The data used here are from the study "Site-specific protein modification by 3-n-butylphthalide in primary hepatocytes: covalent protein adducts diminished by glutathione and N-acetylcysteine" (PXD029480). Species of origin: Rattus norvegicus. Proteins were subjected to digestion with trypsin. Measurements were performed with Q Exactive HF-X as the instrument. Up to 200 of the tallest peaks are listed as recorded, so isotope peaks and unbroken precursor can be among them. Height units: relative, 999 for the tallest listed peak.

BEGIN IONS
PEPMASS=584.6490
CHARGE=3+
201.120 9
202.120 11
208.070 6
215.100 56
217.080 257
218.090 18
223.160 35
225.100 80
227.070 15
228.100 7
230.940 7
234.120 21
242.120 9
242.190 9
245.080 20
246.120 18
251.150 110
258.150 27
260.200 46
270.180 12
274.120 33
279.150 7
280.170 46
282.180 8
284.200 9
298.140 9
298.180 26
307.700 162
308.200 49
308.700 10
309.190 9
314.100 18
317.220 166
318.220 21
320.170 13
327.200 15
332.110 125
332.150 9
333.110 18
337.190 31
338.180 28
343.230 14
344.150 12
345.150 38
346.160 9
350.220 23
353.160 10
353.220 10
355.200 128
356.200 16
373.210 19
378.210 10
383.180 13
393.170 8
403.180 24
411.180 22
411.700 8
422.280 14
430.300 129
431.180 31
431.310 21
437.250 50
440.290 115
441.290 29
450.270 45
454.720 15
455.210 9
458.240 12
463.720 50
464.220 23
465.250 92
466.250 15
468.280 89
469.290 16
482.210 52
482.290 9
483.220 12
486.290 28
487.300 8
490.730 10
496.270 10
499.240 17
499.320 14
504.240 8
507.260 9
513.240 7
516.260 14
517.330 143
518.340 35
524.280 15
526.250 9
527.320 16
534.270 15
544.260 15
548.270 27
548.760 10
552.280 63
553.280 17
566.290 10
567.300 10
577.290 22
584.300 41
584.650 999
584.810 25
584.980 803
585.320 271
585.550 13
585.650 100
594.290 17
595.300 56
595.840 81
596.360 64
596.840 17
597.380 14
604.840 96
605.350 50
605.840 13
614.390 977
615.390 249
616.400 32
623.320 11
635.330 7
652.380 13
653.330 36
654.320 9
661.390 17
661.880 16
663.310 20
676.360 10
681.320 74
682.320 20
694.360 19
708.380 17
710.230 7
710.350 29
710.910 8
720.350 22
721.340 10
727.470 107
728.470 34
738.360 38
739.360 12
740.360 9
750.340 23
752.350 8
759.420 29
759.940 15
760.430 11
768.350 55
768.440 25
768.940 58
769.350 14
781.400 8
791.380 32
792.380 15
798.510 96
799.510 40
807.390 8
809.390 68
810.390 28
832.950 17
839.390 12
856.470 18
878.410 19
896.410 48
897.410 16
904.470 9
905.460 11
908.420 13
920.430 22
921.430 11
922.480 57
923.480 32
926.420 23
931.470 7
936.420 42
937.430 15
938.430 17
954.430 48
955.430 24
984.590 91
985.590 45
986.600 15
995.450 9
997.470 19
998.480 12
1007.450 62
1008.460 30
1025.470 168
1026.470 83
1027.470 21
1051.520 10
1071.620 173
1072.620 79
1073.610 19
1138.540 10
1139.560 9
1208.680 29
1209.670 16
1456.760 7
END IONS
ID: SEDVLHSWAIPSLGLK (99%)
Modifications: none; Elemental formula: C80H126N20O24; Error: -0.1 ppm; Explained intensity: 73%; Backbone bonds with an ion: 14 of 15; Source protein: Cytochrome c oxidase subunit 2 (Mt-co2, Q5UAJ6); Species: Rattus norvegicus
Assignments:
mz,ion
217.080,b2
225.100,int HS
251.150,int LH
260.200,y2
274.120,int SW
282.180,int AIP
307.700,y6^2+
308.200,y6^2+ isotope
308.700,y6^2+ 2nd isotope
314.100,b3-18
317.220,y3
318.220,y3 isotope
320.170,int LHS-18
332.110,b3
333.110,b3 isotope
338.180,int LHS
350.220,int VLH
355.200,int PSLG
356.200,int PSLG isotope
393.170,int HSW-18
403.180,a4
411.180,int HSW
430.300,y4
431.180,b4
437.250,int VLHS
458.240,int SWAI
468.280,int PSLGL
499.320,y5-18
504.240,b9-18^2+
513.240,b9^2+
517.330,y5
526.250,b5-18
544.260,b5
584.650,p^3+
584.980,p^3+ isotope
585.320,p^3+ 2nd isotope
585.650,p^3+ 3rd isotope
595.840,y11-18^2+
604.840,y11^2+
614.390,y6
615.390,y6 isotope
652.380,y12-18^2+
653.330,a6
661.390,y12^2+
663.310,b6-18
681.320,b6
682.320,b6 isotope
710.910,y13^2+
727.470,y7
728.470,y7 isotope
740.360,a7
750.340,b7-18
759.420,y14-18^2+
768.350,b7
768.440,y14^2+
769.350,b7 isotope
798.510,y8
799.510,y8 isotope
832.950,y15^2+
936.420,b8-18
937.430,b8-18 isotope
938.430,b8-18 2nd isotope
954.430,b8
955.430,b8 isotope
984.590,y9
985.590,y9 isotope
986.600,y9 2nd isotope
997.470,a9
998.480,a9 isotope
1007.450,b9-18
1008.460,b9-18 isotope
1025.470,b9
1026.470,b9 isotope
1027.470,b9 2nd isotope
1071.620,y10
1072.620,y10 isotope
1138.540,b10
1208.680,y11